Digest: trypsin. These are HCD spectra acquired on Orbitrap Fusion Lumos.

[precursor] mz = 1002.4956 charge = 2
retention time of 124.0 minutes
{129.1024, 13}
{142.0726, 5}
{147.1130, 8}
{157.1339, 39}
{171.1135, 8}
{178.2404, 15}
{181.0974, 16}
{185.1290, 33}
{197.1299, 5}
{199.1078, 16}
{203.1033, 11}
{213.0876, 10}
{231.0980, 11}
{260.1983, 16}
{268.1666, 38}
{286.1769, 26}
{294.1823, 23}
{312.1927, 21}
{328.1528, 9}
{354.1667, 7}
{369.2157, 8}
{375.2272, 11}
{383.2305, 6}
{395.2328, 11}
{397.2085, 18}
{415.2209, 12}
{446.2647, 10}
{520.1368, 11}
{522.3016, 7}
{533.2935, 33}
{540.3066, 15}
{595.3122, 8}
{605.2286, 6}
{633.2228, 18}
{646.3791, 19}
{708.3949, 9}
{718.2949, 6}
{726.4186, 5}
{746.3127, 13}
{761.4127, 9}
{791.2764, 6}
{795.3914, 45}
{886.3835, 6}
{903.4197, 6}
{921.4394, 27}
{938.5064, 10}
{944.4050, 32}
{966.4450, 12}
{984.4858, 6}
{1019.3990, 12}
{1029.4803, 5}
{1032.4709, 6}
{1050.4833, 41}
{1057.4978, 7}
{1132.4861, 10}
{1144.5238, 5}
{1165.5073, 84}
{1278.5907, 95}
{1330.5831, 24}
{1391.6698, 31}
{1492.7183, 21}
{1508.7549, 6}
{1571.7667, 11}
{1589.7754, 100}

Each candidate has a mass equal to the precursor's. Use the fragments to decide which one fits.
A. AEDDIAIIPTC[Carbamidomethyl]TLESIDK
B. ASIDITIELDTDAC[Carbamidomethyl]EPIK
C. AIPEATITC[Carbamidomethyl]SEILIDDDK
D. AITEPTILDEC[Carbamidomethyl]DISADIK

The answer is AITEPTILDEC[Carbamidomethyl]DISADIK, option D. Matched b and y ions per candidate: 2 for A, 2 for B, 2 for C and 18 for D.

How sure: 0.99
Peaks accounted for:
y1-H2O: 129.1024
y1: 147.1130
a2: 157.1339
int. PT-CO: 171.1135
int. PT-H2O: 181.0974
b2: 185.1290
int. PT: 199.1078
int. TE-CO: 203.1033
int. TE-H2O: 213.0876
int. TE: 231.0980
y2: 260.1983
b3-H2O: 268.1666
b3: 286.1769
int. PTI-H2O: 294.1823
int. PTI: 312.1927
int. TEP: 328.1528
y3: 375.2272
b4-H2O: 397.2085
b4: 415.2209
y4: 446.2647
int. DEC[Carbamidomethyl]D: 520.1368
y5: 533.2935
int. PTILD: 540.3066
b6-H2O: 595.3122
y6: 646.3791
b7-H2O: 708.3949
y7: 761.4127
y14++: 795.3914
y8-H2O: 903.4197
y8: 921.4394
y9-H2O: 1032.4709
y9: 1050.4833
y10: 1165.5073
y11: 1278.5907
y12: 1391.6698
y13: 1492.7183
y14-H2O: 1571.7667
y14: 1589.7754